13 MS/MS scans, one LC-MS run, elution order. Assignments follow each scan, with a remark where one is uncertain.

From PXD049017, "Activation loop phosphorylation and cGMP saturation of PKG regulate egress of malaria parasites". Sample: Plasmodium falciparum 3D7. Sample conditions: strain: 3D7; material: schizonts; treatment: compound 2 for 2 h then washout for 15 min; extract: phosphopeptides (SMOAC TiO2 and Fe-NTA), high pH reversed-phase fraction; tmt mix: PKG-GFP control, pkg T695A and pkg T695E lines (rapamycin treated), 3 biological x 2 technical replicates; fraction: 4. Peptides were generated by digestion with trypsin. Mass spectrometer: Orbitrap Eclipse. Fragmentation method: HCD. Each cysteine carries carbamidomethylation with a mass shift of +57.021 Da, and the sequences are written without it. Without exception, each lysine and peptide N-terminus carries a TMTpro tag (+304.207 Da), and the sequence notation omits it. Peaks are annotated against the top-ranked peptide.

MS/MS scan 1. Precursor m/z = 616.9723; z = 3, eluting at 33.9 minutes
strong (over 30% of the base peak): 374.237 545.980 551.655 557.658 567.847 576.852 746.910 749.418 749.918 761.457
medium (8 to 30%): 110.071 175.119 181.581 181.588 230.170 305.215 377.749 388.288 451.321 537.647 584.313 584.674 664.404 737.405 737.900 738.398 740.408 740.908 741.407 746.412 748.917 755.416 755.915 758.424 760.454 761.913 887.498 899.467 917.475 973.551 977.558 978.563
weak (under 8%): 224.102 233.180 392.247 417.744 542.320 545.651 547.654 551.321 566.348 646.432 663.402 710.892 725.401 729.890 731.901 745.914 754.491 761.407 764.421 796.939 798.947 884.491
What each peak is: 175.119 [y1], 305.215 [tag ion], 377.749 [y3^2], 584.313 [precursor-H3PO4^3], 754.491 [y3]
Proposed peptide: RNAS[+79.9663]S[+79.9663]DFKR
Assignment confidence: very likely, 85%
Alternatives: something unlisted (long shot, 15%)

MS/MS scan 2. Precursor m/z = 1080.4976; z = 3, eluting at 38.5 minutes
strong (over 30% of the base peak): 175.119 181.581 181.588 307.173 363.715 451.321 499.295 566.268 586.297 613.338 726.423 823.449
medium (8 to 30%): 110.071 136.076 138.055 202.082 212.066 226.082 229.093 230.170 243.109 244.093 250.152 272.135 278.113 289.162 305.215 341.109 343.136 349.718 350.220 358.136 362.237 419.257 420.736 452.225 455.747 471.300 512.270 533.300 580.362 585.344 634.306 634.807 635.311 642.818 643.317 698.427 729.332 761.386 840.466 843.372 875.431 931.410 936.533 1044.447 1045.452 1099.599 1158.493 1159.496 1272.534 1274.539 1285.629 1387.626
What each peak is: 110.071 [immonium H], 136.076 [immonium Y], 175.119 [y1], 202.082 [int NS], 226.082 [int NE-H2O], 229.093 [int NN], 243.109 [int NQ], 244.093 [int NE], 250.152 [b2^2], 272.135 [y2-NH3], 278.113 [int NY], 289.162 [y2], 305.215 [tag ion], 307.173 [b3^2], 343.136 [int NNN], 358.136 [int NEN], 362.237 [b1], 363.715 [b4^2], 420.736 [b5^2], 452.225 [y3], 471.300 [a2], 499.295 [b2], 512.270 [b7-H2O^2], 566.268 [y4], 585.344 [a3], 613.338 [b3], 634.306 [b9-NH3^2], 634.807 [b9-NH3^2 13C], 635.311 [b9-NH3^2 13C2], 642.818 [b9^2], 698.427 [a4], 726.423 [b4], 729.332 [y5], 840.466 [b5], 843.372 [y6], 1044.447 [y8], 1045.452 [y8 13C], 1158.493 [y9], 1159.496 [y9 13C], 1272.534 [y10]
Proposed peptide: GHNINSNENVNQNDLNNNSNYNYNR
Assignment confidence: near certain, 99%

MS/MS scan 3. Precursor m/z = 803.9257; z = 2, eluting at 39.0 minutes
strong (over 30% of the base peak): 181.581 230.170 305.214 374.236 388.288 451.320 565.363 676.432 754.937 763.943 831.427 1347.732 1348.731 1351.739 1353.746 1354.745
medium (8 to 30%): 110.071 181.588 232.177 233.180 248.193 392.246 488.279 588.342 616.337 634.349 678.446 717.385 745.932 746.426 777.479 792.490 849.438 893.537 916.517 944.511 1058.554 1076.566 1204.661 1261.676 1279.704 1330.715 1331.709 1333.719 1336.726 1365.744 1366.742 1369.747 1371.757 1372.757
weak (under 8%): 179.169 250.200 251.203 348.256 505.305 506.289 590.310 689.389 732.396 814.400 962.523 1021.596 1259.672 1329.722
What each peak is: 305.214 [tag ion], 451.320 [y1], 488.279 [b2-H3PO4], 565.363 [y2], 616.337 [b3-H3PO4], 678.446 [y3], 717.385 [b4-H3PO4], 754.937 [precursor-H3PO4^2], 792.490 [y4], 831.427 [b5-H3PO4], 893.537 [y5], 944.511 [b6-H3PO4], 1021.596 [y6], 1058.554 [b7-H3PO4]
Proposed peptide: S[+79.9663]NQTNINK
Assignment confidence: very likely, 90%
Alternatives: SNQT[+79.9663]NINK (long shot, 10%)
The fragments leave the site open.

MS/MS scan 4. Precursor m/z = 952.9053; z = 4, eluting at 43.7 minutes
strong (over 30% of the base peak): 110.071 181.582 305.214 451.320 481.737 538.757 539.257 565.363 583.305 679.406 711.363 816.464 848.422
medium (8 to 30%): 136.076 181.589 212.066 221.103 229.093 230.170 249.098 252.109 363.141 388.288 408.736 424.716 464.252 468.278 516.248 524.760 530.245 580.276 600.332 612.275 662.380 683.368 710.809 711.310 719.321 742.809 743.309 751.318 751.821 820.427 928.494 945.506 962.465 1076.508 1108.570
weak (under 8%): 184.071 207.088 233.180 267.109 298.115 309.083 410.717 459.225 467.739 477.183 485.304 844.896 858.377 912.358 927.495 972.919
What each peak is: 110.071 [immonium H], 136.076 [immonium Y], 229.093 [int NN], 249.098 [int EH-H2O], 252.109 [int HN], 267.109 [int EH], 305.214 [tag ion], 408.736 [y4^2], 424.716 [b4^2], 451.320 [y1], 464.252 [y5-H2O^2], 468.278 [b1], 481.737 [b5^2], 530.245 [b6-NH3^2], 538.757 [b6^2], 539.257 [b6^2 13C], 565.363 [y2], 583.305 [b2], 612.275 [b7^2], 662.380 [y3-NH3], 679.406 [y3], 683.368 [a3], 711.363 [b3], 742.809 [b9-NH3^2], 743.309 [b9-NH3^2 13C], 751.318 [b9^2], 751.821 [b9^2 13C], 816.464 [y4], 820.427 [a4], 848.422 [b4], 927.495 [y5-H2O], 945.506 [y5], 962.465 [b5], 1076.508 [b6], 1108.570 [y6]
Proposed peptide: YDQHNNM[+15.9949]YDYNNNNNNS[+79.9663]NAYEHNNK
Assignment confidence: likely, 65%
Alternatives: YDQHNNM[+15.9949]YDY[+79.9663]NNNNNNSNAYEHNNK (long shot, 30%)
The fragments leave the site open.

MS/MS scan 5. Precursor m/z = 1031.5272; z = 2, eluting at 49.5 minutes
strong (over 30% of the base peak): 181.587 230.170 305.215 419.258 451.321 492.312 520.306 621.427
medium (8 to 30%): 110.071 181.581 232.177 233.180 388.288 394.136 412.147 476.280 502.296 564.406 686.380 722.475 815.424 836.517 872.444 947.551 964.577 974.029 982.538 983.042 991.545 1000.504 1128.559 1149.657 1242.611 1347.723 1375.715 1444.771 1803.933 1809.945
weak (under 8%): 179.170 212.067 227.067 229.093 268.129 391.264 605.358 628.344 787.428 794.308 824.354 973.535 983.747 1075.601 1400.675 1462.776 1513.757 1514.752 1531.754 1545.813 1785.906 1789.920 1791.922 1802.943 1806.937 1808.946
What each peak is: 305.215 [tag ion], 391.264 [a1], 419.258 [b1], 451.321 [y1], 492.312 [a2], 502.296 [b2-H2O], 520.306 [b2], 564.406 [y2], 621.427 [y3], 686.380 [b4-H3PO4], 722.475 [y4], 815.424 [b5-H3PO4], 836.517 [y5], 872.444 [b6-H3PO4], 947.551 [y6-NH3], 964.577 [y6], 982.538 [precursor-H3PO4^2], 983.042 [precursor-H3PO4^2 13C], 1000.504 [b7-H3PO4], 1075.601 [y7-NH3], 1128.559 [b8-H3PO4], 1149.657 [y8], 1242.611 [b9-H3PO4], 1347.723 [y10-H3PO4], 1400.675 [b11-H3PO4], 1444.771 [y11-H3PO4], 1513.757 [b12-H3PO4], 1514.752 [b12-H3PO4 13C], 1545.813 [y12-H3PO4]
Proposed peptide: NTPS[+79.9663]EGQQNTGLK
Assignment confidence: near certain, 98%

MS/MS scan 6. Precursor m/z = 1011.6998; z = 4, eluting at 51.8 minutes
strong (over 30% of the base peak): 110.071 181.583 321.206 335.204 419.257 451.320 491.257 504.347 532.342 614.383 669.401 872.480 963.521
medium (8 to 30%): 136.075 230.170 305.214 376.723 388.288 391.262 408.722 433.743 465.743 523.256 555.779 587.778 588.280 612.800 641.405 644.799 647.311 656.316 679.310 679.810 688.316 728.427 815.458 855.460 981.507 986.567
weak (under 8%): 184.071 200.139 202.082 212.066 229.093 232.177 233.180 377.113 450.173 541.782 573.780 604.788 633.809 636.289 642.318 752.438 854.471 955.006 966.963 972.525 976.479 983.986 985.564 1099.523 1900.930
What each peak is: 110.071 [immonium H], 136.075 [immonium Y], 184.071 [int NS-H2O], 202.082 [int NS], 229.093 [int NN], 305.214 [tag ion], 335.204 [b3^2], 377.113 [int M[+15.9949]ND], 391.262 [a1], 408.722 [b4^2], 419.257 [b1], 451.320 [y1], 465.743 [b5^2], 504.347 [a2], 523.256 [b6^2], 532.342 [b2], 587.778 [b7^2], 588.280 [b7^2 13C], 614.383 [y2], 636.289 [b8-NH3^2], 641.405 [a3], 644.799 [b8^2], 669.401 [b3], 679.310 [b9-H2O^2], 688.316 [b9^2], 728.427 [y3], 752.438 [b4-CH4SO], 815.458 [y4], 854.471 [y5-H2O], 855.460 [y5-NH3], 872.480 [y5], 981.507 [b6-CH4SO], 983.986 [y15-H3PO4^2], 985.564 [y6], 986.567 [y6 13C]
Proposed peptide: NIHM[+15.9949]NDENSLM[+15.9949]DNDGERNNS[+79.9663]NNNIGSNYK
Assignment confidence: very likely, 90%
Alternatives: NIHM[+15.9949]NDENS[+79.9663]LM[+15.9949]DNDGERNNSNNNIGSNYK (long shot, 5%)
The fragments leave the site open.

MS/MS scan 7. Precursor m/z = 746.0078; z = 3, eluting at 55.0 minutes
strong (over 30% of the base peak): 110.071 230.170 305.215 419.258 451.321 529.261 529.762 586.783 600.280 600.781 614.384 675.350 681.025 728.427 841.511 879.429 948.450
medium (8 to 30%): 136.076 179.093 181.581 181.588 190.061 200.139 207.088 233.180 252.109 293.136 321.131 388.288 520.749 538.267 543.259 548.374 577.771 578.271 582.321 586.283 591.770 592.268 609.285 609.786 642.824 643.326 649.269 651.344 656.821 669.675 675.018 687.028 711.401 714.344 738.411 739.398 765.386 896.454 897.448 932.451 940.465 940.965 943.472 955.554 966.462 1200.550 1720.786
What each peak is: 110.071 [immonium H], 136.076 [immonium Y], 305.215 [tag ion], 419.258 [b1], 451.321 [y1], 582.321 [b2], 614.384 [y2], 649.269 [b8-H3PO4^2], 651.344 [b3-H3PO4], 711.401 [y3-NH3], 728.427 [y3], 765.386 [b4-H3PO4], 841.511 [y4], 879.429 [b5-H3PO4], 955.554 [y5]
Proposed peptide: NYS[+79.9663]NNS[+79.9663]HNINYK
Assignment confidence: near certain, 99%

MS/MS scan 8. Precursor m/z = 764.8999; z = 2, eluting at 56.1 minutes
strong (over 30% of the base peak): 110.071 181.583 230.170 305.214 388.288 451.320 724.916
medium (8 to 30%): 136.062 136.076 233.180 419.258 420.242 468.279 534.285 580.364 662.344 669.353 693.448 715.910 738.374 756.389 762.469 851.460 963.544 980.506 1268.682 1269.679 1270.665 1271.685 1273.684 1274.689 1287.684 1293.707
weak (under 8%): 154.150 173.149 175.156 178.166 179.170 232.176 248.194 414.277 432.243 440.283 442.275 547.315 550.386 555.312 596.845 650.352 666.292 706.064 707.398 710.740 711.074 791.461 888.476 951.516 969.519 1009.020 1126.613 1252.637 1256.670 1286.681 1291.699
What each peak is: 136.076 [immonium Y], 305.214 [tag ion], 440.283 [a1], 451.320 [y1], 468.279 [b1], 555.312 [b2], 580.364 [y2], 669.353 [b3], 693.448 [y3], 715.910 [precursor-H3PO4^2], 738.374 [b4-H3PO4], 756.389 [precursor-NH3^2], 762.469 [y4-H3PO4], 851.460 [b5-H3PO4], 963.544 [y6-H3PO4], 980.506 [b6-H3PO4]
Proposed peptide: YSNS[+79.9663]IEK
Assignment confidence: near certain, 99%

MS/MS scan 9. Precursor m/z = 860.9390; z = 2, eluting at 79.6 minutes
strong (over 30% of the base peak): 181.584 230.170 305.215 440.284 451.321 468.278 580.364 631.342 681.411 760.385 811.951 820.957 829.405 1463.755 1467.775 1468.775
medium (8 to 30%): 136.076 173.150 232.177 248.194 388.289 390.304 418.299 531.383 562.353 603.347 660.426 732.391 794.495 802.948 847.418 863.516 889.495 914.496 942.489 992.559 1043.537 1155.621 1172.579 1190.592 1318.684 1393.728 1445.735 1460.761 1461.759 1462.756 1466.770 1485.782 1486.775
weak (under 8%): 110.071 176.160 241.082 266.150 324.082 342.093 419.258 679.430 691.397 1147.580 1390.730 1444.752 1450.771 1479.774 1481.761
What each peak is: 136.076 [immonium Y], 305.215 [tag ion], 440.284 [a1], 451.321 [y1], 468.278 [b1], 562.353 [y2-H2O], 580.364 [y2], 603.347 [a2], 631.342 [b2], 681.411 [y3], 732.391 [a3], 760.385 [b3], 794.495 [y4], 811.951 [precursor-H3PO4^2], 829.405 [b4-H3PO4], 863.516 [y5-H3PO4], 942.489 [b5-H3PO4], 992.559 [y6-H3PO4], 1043.537 [b6-H3PO4], 1155.621 [y7-H3PO4], 1172.579 [b7-H3PO4]
Proposed peptide: YYES[+79.9663]ITEK
Assignment confidence: near certain, 99%

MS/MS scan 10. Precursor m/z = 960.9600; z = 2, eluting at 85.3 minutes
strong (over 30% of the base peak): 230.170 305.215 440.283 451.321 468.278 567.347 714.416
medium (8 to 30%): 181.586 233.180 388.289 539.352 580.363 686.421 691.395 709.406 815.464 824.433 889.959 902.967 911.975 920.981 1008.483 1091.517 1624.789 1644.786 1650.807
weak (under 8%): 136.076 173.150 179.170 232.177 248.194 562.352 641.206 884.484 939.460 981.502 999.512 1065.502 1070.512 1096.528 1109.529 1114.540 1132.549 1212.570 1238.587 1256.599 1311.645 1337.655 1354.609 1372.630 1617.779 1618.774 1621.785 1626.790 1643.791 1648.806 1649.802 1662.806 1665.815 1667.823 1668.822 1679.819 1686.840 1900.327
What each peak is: 136.076 [immonium Y], 305.215 [tag ion], 440.283 [a1], 451.321 [y1], 468.278 [b1], 539.352 [a2], 562.352 [y2-H2O], 567.347 [b2], 580.363 [y2], 686.421 [a3], 691.395 [y3-H2O], 709.406 [y3], 714.416 [b3], 815.464 [b4], 824.433 [y4], 884.484 [b5-H3PO4], 911.975 [precursor-H3PO4^2], 939.460 [y5], 999.512 [b6-H3PO4], 1008.483 [y6-H3PO4], 1109.529 [y7-H3PO4], 1114.540 [b7-H3PO4], 1256.599 [y8-H3PO4], 1372.630 [b9-H3PO4]
Proposed peptide: YVFTS[+79.9663]DDEEK
Assignment confidence: near certain, 99%

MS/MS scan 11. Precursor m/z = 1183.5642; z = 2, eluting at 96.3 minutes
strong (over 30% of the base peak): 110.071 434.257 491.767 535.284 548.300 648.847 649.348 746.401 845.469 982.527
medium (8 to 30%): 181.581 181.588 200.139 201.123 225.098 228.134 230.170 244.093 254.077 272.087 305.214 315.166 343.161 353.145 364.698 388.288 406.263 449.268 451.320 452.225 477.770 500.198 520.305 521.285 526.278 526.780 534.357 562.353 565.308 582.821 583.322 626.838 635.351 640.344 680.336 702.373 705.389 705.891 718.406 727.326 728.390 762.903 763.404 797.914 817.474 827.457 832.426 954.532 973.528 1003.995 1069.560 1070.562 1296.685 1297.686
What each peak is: 110.071 [immonium H], 201.123 [int TV], 225.098 [int HS], 228.134 [y2-H2O], 244.093 [int EN], 305.214 [tag ion], 315.166 [int SLN], 343.161 [y3-NH3], 406.263 [a1], 434.257 [b1], 452.225 [int HSLN], 520.305 [a2], 548.300 [b2], 635.351 [int PTVHSL], 648.847 [b9^2], 649.348 [b9^2 13C], 705.389 [b10^2], 705.891 [b10^2 13C], 718.406 [a4], 728.390 [b4-H2O], 746.401 [b4], 762.903 [b11^2], 763.404 [b11^2 13C], 817.474 [a5], 827.457 [b5-H2O], 845.469 [b5], 954.532 [a6], 982.527 [b6], 1069.560 [b7], 1070.562 [b7 13C], 1296.685 [b9], 1297.686 [b9 13C]
Proposed peptide: ENPTVHSLNIDSS[+79.9663]VENLN
Assignment confidence: toss-up, 55%
Alternatives: ENPTVHSLNIDS[+79.9663]SVENLN (toss-up, 45%)
The fragments leave the site open.

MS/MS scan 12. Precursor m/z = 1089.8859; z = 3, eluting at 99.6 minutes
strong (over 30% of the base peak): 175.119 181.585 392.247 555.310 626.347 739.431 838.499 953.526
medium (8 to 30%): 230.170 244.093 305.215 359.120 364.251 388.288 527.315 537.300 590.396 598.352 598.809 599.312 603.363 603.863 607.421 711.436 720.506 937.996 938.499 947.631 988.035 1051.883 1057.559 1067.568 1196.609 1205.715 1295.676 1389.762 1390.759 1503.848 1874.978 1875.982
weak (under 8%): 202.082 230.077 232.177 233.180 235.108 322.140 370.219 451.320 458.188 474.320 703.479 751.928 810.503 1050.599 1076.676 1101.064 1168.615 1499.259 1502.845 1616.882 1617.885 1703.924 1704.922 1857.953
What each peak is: 175.119 [y1], 202.082 [int NS], 230.077 [int DN], 235.108 [int YA], 244.093 [int NE], 305.215 [tag ion], 359.120 [int DNE], 364.251 [a1], 392.247 [b1], 458.188 [int VDNE], 474.320 [y5^2], 527.315 [a2], 537.300 [b2-H2O], 555.310 [b2], 590.396 [y2-NH3], 598.352 [a3], 603.363 [y7^2], 603.863 [y7^2 13C], 607.421 [y2], 626.347 [b3], 703.479 [y3-NH3], 711.436 [a4], 720.506 [y3], 739.431 [b4], 751.928 [y10-H3PO4^2], 810.503 [a5], 838.499 [b5], 937.996 [y14-H3PO4^2], 938.499 [y14-H3PO4^2 13C], 947.631 [y5], 953.526 [b6], 1067.568 [b7], 1076.676 [y6], 1168.615 [a8], 1196.609 [b8], 1205.715 [y7], 1295.676 [b9], 1389.762 [y9-H3PO4], 1390.759 [y9-H3PO4 13C], 1502.845 [y10-H3PO4], 1503.848 [y10-H3PO4 13C], 1616.882 [y11-H3PO4], 1617.885 [y11-H3PO4 13C], 1703.924 [y12-H3PO4], 1704.922 [y12-H3PO4 13C], 1874.978 [y14-H3PO4], 1875.982 [y14-H3PO4 13C]
Proposed peptide: SYALVDNEVGNSNIS[+79.9663]DEENIIKR
Assignment confidence: near certain, 98%

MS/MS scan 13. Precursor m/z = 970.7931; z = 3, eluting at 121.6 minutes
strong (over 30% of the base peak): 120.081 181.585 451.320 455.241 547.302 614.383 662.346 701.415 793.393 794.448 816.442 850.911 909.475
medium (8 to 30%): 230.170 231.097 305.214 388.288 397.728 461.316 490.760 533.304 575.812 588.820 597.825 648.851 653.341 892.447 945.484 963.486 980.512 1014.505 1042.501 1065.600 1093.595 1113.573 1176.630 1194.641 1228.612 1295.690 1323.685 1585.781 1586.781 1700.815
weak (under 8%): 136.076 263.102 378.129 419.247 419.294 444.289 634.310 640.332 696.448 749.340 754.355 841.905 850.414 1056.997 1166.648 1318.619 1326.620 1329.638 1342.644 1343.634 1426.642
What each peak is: 120.081 [immonium F], 136.076 [immonium Y], 231.097 [int TE], 263.102 [int FD], 305.214 [tag ion], 378.129 [int FDD], 397.728 [b4^2], 451.320 [y1], 455.241 [b5^2], 461.316 [b1], 490.760 [b6^2], 547.302 [b7^2], 588.820 [b8-H2O^2], 597.825 [b8^2], 614.383 [y2], 653.341 [b9-H2O^2], 662.346 [b9^2], 701.415 [y3], 793.393 [b11^2], 794.448 [b4], 816.442 [y4], 841.905 [b12-NH3^2], 850.414 [b12^2], 892.447 [b5-NH3], 909.475 [b5], 945.484 [y5], 963.486 [b6-NH3], 980.512 [b6], 1014.505 [y6-H3PO4], 1065.600 [a7], 1093.595 [b7], 1113.573 [y7-H3PO4], 1166.648 [a8], 1176.630 [b8-H2O], 1194.641 [b8], 1295.690 [a9], 1323.685 [b9], 1342.644 [y9-H3PO4], 1585.781 [b11], 1586.781 [b11 13C]
Proposed peptide: RAFDDAITEFDNVS[+79.9663]EDSYK
Assignment confidence: near certain, 99%